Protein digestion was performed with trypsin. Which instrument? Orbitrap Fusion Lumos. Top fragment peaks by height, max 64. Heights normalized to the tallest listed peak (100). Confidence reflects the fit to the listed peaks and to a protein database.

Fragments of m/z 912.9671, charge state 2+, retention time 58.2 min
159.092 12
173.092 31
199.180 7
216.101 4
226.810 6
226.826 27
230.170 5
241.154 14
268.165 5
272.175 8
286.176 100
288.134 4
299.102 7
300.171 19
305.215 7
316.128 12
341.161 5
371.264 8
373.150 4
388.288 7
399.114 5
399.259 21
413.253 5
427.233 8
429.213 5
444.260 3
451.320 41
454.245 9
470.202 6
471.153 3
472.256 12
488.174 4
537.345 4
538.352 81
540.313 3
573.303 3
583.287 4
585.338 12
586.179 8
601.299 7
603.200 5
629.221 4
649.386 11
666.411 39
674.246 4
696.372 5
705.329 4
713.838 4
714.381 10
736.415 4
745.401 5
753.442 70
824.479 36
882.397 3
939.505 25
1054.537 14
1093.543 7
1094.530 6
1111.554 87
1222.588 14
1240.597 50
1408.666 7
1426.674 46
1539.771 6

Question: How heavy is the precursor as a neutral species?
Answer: 1823.920 Da, obtained as 2 × (m/z − 1.00728).

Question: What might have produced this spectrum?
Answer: TAIIWEGDDASQSK[TMTpro] [0.99]

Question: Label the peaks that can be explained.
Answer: imm. W (159.092); b2 (173.092); b3-H2O (268.165); internal-IW-CO (272.175); b3 (286.176); internal-WE-CO (288.134); internal-IW (300.171); whole tag (305.215); internal-WE (316.128); a4 (371.264); internal-WEG (373.150); b4 (399.259); internal-IIW (413.253); internal-IWE (429.213); y1 (451.320); internal-WEGD (488.174); y2 (538.352); b5 (585.338); y3-NH3 (649.386); y3 (666.411); b6-H2O (696.372); y10-NH3^2 (705.329); y10^2 (713.838); b6 (714.381); y4-NH3 (736.415); y4 (753.442); y5 (824.479); y6 (939.505); y7 (1054.537); y8-H2O (1093.543); y8-NH3 (1094.530); y8 (1111.554); y9-H2O (1222.588); y9 (1240.597); y10-H2O (1408.666); y10 (1426.674); y11 (1539.771)

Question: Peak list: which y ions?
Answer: y1, y2, y3, y4, y5, y6, y7, y8, y9, y10 and y11.

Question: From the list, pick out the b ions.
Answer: b2, b3, b4, b5 and b6.

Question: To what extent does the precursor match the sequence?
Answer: Taking 912.9686 as the calculated m/z, the error equals -1.6 ppm.

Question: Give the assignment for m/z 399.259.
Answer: m/z 399.259 is due to b4, that is, the first 4 residues (TAII), charge 1+.